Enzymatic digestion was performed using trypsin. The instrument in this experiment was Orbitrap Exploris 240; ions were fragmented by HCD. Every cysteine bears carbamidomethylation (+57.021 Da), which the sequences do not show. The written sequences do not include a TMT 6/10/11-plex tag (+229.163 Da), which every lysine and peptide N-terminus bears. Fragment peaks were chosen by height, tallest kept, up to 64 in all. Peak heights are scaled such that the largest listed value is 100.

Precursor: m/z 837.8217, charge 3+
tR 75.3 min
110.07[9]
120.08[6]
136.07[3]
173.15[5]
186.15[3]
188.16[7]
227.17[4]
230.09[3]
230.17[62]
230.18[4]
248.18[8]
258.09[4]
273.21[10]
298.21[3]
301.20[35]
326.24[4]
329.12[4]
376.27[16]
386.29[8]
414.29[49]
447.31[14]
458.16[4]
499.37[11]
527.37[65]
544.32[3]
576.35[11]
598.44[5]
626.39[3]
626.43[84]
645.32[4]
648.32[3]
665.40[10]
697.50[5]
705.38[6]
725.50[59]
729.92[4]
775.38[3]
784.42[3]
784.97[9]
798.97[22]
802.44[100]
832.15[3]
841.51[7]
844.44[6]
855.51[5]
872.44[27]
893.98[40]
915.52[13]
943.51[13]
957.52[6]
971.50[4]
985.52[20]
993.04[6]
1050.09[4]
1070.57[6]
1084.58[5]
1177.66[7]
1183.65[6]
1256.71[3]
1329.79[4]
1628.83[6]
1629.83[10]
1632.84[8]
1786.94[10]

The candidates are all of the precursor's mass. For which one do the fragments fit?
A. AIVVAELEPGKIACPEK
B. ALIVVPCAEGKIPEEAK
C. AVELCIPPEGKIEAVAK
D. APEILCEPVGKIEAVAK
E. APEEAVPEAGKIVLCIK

B fits best. Tally of matched b and y ions: 3 for A, 19 for B, 5 for C, 3 for D and 2 for E.

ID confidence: high
Peaks accounted for: 376.27 is y1 +K | 447.31 is y2 +A | 576.35 is y3 +E | 705.38 is y4 +E | 802.44 is y5 +P | 915.52 is y6 +I | 1329.79 is y8 +GK | 665.40 is y8(2+) | 729.92 is y9(2+) +E | 1786.94 is y12 +PCA | 893.98 is y12(2+) | 943.51 is y13(2+) +V | 993.04 is y14(2+) +V | 301.20 is b1 +A | 414.29 is b2 +L | 527.37 is b3 +I | 626.43 is b4 +V | 725.50 is b5 +V | 798.97 is b11(2+) | 855.51 is b12(2+) +I | 784.42 is y5-H2O | 273.21 is a1 | 386.29 is a2 | 499.37 is a3 | 598.44 is a4 | 697.50 is a5 | 832.15 is p-NH3(3+) | 227.17 is LI internal | 230.09 is PC-CO internal | 258.09 is PC internal | 326.24 is LIV internal | 329.12 is PCA internal | 458.16 is PCAE internal | 544.32 is EGK internal | 872.44 is PCAEGK internal | 230.17 is cleaved tag